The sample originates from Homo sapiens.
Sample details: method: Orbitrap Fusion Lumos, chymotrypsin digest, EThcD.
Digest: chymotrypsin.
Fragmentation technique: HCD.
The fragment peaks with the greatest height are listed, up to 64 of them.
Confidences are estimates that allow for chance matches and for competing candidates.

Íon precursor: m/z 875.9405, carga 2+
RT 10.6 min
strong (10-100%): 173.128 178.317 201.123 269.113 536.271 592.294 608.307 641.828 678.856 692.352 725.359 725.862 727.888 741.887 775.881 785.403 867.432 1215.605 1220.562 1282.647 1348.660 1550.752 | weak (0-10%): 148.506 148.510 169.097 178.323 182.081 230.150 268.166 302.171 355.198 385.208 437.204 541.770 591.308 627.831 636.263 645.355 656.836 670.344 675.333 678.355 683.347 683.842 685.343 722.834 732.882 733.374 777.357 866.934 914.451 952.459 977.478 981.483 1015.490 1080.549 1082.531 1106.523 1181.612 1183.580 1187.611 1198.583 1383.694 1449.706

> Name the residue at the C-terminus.
Y = tyrosine.

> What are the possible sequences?
TVTTKNQ(+0.98)NRGNPAVSY [0.90]

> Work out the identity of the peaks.
169.097 is int PA, 173.128 is a(2), 182.081 is y(1), 201.123 is b(2), 230.150 is int TK, 268.166 is int PAV, 269.113 is y(2), 302.171 is b(3), 355.198 is int PAVS, 385.208 is b(4)-H2O, 536.271 is y(5), 608.307 is b(11)^2, 645.355 is b(6), 656.836 is b(12)^2, 683.347 is b(13)-H2O^2, 683.842 is b(13)-NH3^2, 692.352 is b(13)^2, 725.359 is y(13)^2, 725.862 is y(13)^2 13C, 732.882 is b(14)-H2O^2, 733.374 is b(14)-NH3^2, 741.887 is b(14)^2, 775.881 is y(14)^2, 785.403 is b(15)^2, 866.934 is prec-H2O^2, 867.432 is prec-NH3^2, 977.478 is y(9), 1106.523 is y(10), 1187.611 is a(11), 1198.583 is b(11)-NH3, 1215.605 is b(11), 1220.562 is y(11), 1348.660 is y(12), 1383.694 is b(13), 1449.706 is y(13), 1550.752 is y(14)

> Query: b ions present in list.
b2, b3, b6, b11, b12, b13, b14 and b15.

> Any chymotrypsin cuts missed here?
No site was missed.

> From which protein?
IgGFc-binding protein (FCGBP, Q9Y6R7), residues 1716 to 1731.

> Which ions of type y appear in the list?
y1, y2, y5, y9, y10, y11, y12, y13 and y14.